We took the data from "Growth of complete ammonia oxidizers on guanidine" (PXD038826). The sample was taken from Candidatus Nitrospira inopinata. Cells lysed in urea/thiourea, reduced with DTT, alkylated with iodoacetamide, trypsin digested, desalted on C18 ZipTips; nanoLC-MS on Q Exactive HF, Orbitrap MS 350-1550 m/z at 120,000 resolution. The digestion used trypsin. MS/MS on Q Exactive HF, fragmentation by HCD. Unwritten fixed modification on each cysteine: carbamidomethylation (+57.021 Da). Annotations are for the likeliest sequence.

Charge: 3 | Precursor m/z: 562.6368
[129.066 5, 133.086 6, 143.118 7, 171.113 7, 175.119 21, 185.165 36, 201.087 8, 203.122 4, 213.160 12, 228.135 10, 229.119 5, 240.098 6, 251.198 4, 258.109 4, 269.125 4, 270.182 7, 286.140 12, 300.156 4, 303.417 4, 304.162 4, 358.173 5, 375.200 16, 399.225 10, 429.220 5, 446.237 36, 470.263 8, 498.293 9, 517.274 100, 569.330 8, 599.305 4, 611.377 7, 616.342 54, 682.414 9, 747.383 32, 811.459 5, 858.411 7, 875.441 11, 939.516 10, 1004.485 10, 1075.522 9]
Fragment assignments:
y5+	517.274
y6+	616.342
y4+	446.237
a2+	185.165
y7+	747.383
y1+	175.119
y3+	375.200
internal GLD	286.140
b2+	213.160
y8+	875.441
y9+	1004.485
b9+	939.516
internal IGLD	399.225
b5+	498.293
y10+	1075.522
b7+	682.414
internal AE	201.087
b6+	611.377
internal IG	171.113
y8-NH3+	858.411
internal IG-CO	143.118
b3+	270.182
internal EQ-H2O	240.098
y3-NH3+	358.173
y8-H2O++	429.220
b8+	811.459
internal LD	229.119
internal DLA	300.156
internal EQ	258.109
y2+	304.162
Proposed peptide: VIGLDLAEQMVAAAER, probability 99%
Modifications: none | Formula: C72H124N20O24S | Calculated mass: 1684.8818 Da | Error: +4.0 ppm | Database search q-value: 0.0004 | Source protein: Putative Ubiquinone/menaquinone biosynthesis methyltransferase UbiE (NITINOP_1526, A0A0S4KR78) | Position in protein: 78-93 | Organism: Candidatus Nitrospira | Neutral mass: 1684.889 Da